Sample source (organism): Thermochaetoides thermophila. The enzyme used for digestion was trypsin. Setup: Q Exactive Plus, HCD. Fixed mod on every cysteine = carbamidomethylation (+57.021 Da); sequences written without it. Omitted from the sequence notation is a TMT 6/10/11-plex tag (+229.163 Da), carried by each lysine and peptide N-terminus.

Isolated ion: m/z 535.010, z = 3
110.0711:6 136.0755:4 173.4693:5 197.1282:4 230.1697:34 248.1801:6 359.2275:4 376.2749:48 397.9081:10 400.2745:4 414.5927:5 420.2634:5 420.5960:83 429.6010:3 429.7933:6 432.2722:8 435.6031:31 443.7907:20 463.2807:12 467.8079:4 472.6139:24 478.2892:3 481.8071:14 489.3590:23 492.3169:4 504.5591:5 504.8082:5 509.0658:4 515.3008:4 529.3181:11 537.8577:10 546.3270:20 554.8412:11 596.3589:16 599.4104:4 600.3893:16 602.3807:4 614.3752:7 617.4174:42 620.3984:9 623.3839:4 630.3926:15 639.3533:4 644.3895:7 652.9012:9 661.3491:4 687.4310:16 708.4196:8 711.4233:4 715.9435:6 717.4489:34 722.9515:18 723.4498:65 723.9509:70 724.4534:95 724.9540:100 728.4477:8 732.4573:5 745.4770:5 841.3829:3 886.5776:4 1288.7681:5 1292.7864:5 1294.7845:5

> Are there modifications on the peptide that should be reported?
No.

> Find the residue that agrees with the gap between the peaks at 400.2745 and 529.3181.
The match is glutamate (E): gap 129.0436, residue mass 129.0426.

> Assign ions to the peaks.
y1 376.2749
y3 620.3984
y4 717.4489
y4²⁺ 359.2275
y5²⁺ 537.8577
y6²⁺ 602.3807
b2 400.2745
b3 529.3181
b4 886.5776
b4²⁺ 443.7907
b5²⁺ 492.3169
b7²⁺ 614.3752
tag ion 230.1697

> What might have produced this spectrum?
GIEKPPFK
Chance of being right: 0.99
Other candidates: none

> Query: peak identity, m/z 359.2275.
The peak at m/z 359.2275 belongs to y4²⁺, i.e. the last 4 residues (PPFK), charge 2+.